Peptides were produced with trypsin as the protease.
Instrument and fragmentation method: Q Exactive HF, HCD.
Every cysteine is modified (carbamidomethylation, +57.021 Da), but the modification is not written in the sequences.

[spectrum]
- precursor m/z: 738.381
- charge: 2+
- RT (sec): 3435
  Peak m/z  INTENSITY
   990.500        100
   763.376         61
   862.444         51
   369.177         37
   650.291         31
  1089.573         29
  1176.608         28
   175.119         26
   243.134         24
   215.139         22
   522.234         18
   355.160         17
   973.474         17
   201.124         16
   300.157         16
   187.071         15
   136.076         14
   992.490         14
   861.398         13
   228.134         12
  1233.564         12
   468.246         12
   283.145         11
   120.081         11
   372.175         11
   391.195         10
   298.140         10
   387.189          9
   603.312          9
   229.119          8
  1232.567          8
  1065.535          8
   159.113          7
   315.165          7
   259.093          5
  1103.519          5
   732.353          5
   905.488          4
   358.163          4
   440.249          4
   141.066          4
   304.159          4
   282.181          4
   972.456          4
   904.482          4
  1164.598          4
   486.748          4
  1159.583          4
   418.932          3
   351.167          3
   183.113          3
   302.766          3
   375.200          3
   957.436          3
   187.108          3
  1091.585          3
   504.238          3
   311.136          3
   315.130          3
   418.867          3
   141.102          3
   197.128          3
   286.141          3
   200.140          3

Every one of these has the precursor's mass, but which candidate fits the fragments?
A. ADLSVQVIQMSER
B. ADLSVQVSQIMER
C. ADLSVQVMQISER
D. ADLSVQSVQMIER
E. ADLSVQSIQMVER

A - ADLSVQVIQMSER. Matching b and y ions: 13 for A, 10 for B, 11 for C, 9 for D and 9 for E.

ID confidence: 99%
Fragment ions:
| m/z | ion |
|---|---|
| 159.113 | internal SV-CO |
| 175.119 | y1 |
| 183.113 | internal LS-H2O |
| 187.071 | b2 |
| 187.108 | internal SV |
| 200.140 | internal VQ-CO |
| 201.124 | internal LS |
| 228.134 | internal VQ |
| 229.119 | internal DL |
| 300.157 | b3 |
| 304.159 | y2 |
| 315.165 | internal SVQ |
| 369.177 | b4-H2O |
| 387.189 | b4 |
| 391.195 | y3 |
| 468.246 | b5-H2O |
| 486.748 | y8-H2O²⁺ |
| 522.234 | y4 |
| 650.291 | y5 |
| 763.376 | y6 |
| 862.444 | y7 |
| 973.474 | y8-NH3 |
| 990.500 | y8 |
| 1089.573 | y9 |
| 1159.583 | y10-NH3 |
| 1176.608 | y10 |
Probably mixed in: IEELEEEVEAER [z=2] - b2 243.134, b3 372.175, y3 375.200, y4 504.238, y5 603.312, y6 732.353, y7 861.398, y9 1103.519, y10 1232.567